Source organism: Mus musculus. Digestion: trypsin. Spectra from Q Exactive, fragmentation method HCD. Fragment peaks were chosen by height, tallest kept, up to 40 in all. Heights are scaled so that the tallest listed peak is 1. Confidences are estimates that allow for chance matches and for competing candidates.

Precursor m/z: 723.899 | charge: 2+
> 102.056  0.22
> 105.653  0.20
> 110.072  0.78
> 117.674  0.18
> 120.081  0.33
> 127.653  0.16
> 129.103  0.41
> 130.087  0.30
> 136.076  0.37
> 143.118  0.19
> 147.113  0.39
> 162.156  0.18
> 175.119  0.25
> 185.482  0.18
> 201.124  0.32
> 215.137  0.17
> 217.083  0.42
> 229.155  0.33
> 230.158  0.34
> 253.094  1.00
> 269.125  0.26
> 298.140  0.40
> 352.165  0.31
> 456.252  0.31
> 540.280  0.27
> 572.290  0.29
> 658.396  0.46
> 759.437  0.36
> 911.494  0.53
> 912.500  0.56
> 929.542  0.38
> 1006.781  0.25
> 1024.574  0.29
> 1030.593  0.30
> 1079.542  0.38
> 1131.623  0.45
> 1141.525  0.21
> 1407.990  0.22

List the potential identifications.
DTVTTGLTGAVNVAK
ID confidence: 99%
Other contenders: none in contention

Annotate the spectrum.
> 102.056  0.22 [unassigned]
> 105.653  0.20 [unassigned]
> 110.072  0.78 [unassigned]
> 117.674  0.18 [unassigned]
> 120.081  0.33 [unassigned]
> 127.653  0.16 [unassigned]
> 129.103  0.41 [y1-H2O]
> 130.087  0.30 [y1-NH3]
> 136.076  0.37 [unassigned]
> 143.118  0.19 [unassigned]
> 147.113  0.39 [y1]
> 162.156  0.18 [unassigned]
> 175.119  0.25 [unassigned]
> 185.482  0.18 [unassigned]
> 201.124  0.32 [y2-NH3]
> 215.137  0.17 [unassigned]
> 217.083  0.42 [b2]
> 229.155  0.33 [unassigned]
> 230.158  0.34 [unassigned]
> 253.094  1.00 [unassigned]
> 269.125  0.26 [unassigned]
> 298.140  0.40 [b3-H2O]
> 352.165  0.31 [unassigned]
> 456.252  0.31 [unassigned]
> 540.280  0.27 [unassigned]
> 572.290  0.29 [unassigned]
> 658.396  0.46 [unassigned]
> 759.437  0.36 [y8]
> 911.494  0.53 [unassigned]
> 912.500  0.56 [unassigned]
> 929.542  0.38 [y10]
> 1006.781  0.25 [unassigned]
> 1024.574  0.29 [unassigned]
> 1030.593  0.30 [y11]
> 1079.542  0.38 [unassigned]
> 1131.623  0.45 [unassigned]
> 1141.525  0.21 [unassigned]
> 1407.990  0.22 [unassigned]

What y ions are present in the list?
y1, y8, y10 and y11.